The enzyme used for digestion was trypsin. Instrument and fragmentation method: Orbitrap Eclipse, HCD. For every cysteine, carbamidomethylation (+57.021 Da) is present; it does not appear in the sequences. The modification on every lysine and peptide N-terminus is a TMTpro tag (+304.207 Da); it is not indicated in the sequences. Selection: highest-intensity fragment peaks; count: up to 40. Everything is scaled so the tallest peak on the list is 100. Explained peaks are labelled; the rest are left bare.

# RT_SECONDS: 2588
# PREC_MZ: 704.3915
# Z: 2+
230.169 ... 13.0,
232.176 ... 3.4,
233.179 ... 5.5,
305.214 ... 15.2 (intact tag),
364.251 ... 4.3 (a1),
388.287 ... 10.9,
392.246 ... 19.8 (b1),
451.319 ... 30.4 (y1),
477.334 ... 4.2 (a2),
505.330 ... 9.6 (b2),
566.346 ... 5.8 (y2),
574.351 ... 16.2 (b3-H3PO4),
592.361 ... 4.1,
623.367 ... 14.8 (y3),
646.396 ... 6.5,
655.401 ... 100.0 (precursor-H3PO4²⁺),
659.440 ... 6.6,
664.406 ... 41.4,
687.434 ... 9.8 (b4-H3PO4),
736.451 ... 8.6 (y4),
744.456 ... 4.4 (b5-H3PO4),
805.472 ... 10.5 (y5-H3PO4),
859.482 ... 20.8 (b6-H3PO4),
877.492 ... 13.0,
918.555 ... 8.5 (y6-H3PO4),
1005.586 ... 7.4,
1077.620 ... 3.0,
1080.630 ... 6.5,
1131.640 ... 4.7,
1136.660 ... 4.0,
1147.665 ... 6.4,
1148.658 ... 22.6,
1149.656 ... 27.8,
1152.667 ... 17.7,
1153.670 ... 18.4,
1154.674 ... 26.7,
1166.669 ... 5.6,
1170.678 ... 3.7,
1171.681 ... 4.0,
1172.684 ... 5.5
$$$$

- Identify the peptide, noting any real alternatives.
  SLS(ph)LGDK
Confidence: near certain, 99%

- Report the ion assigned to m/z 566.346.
  The peak at m/z 566.346 is the ion y2, which here means the last 2 residues (DK), charge 1+.

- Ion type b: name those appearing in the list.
  b1 and b2.

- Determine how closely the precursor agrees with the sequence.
  Error in ppm: +1.2 (calculated m/z 704.3906).

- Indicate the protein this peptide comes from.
  Synergin gamma (SYNRG, Q9UMZ2), residues 1073 to 1079.